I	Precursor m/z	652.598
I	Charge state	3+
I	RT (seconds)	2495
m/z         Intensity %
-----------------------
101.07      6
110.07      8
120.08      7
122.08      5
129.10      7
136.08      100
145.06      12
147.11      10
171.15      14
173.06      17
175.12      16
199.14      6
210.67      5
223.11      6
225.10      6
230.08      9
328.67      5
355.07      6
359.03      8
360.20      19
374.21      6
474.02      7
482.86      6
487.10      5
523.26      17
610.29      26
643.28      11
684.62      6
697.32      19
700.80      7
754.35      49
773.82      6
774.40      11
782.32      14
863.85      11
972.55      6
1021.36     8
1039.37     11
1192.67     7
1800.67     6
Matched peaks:
101.07	imm(Q)
110.07	imm(H)
136.08	imm(Y)
145.06	a2
173.06	b2
175.12	y1
230.08	b3
360.20	y3
523.26	y4
610.29	y5
643.28	y12++
697.32	y6
700.80	y13++
754.35	y7
773.82	y14-NH3++
782.32	y14++
863.85	y15++
1021.36	b10-H2O
1039.37	b10
Plausible peptides:
* DGGYYDHGSSYGSSYGQR (confidence 0.99)
Modified residues: none | Intensity explained: 71% | Backbone bonds with an ion: 12 of 17 | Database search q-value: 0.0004 | Measured neutral mass: 1954.772 Da | Order taken from the database: D1-G2, H7-S10, G16-Q17

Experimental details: Sample origin: Marchantia polymorpha. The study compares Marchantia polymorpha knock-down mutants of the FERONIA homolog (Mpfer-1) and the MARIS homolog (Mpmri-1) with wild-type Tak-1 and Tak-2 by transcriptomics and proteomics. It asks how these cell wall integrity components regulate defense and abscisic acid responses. The sample: run type: fraction series; material: thallus with rhizoids; pooled conditions: Tak-1, Tak-2, Mpfer-1, Mpmri-1; extract: strong cation exchange fractionation; fraction: SCX fraction 6. Cleaved with trypsin. Data were collected with HCD fragmentation on Q Exactive Plus.